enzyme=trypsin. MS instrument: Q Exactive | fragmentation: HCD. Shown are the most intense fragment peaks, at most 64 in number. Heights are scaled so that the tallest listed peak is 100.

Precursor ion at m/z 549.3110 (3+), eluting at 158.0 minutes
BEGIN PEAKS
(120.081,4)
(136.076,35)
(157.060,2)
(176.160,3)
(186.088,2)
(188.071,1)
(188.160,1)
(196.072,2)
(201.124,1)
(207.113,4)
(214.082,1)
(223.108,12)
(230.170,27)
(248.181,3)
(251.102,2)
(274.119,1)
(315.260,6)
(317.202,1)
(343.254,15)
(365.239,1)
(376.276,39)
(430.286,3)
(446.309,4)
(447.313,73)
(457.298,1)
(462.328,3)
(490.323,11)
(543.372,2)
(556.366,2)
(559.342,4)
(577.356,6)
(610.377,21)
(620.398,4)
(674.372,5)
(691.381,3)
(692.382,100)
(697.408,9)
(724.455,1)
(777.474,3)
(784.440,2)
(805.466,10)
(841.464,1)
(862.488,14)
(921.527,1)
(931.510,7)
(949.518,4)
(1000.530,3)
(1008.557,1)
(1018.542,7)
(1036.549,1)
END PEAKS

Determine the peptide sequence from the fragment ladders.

With a charge of 3+, the precursor at m/z 549.3110 amounts to 1644.911 Da as a neutral molecule.

From a start of water plus a proton (19.018), the y ions read from the C-terminal end:
y1 376.276: +357.258 = K(+229.16)
y2 447.313: +71.037 = A
y3 610.377: +163.064 = Y
y4 697.408: +87.031 = S
y5 784.440: +87.032 = S
y6 841.464: +57.024 = G
Intact peptide (MH+) less the final y ion: 804.45 = residues not identified by this step

b fragments, read from the N-terminus, starting with one proton (1.007):
b1 343.254: +342.247 = L/I with the terminal +229.16
b2 490.323: +147.069 = F
b3 577.356: +87.033 = S
b4 692.382: +115.026 = D
b5 805.466: +113.084 = L/I
b6 862.488: +57.022 = G
b7 949.518: +87.030 = S
b8 1036.549: +87.031 = S
Delta (MH+ - H2O - last b): 591.36 = residues not identified by this step

Match = (tmt)-LFSDLGSSYAK(tmt), mass (calc.) = 1644.913 Da. Telling L from I takes more than these masses.

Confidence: firm
What each peak is: {"immonium F": 120.08, "immonium Y": 136.08, "SY-CO internal": 223.11, "whole tag": 230.17, "SY internal": 251.10, "a1": 315.26, "b1": 343.25, "y1": 376.28, "y2-NH3": 430.29, "y2": 447.31, "a2": 462.33, "b2": 490.32, "b3-H2O": 559.34, "b3": 577.36, "y3": 610.38, "b4-H2O": 674.37, "b4": 692.38, "y4": 697.41, "a5": 777.47, "y5": 784.44, "b5": 805.47, "y6": 841.46, "b6": 862.49, "a7": 921.53, "b7-H2O": 931.51, "b7": 949.52, "a8": 1008.56, "b8-H2O": 1018.54, "b8": 1036.55}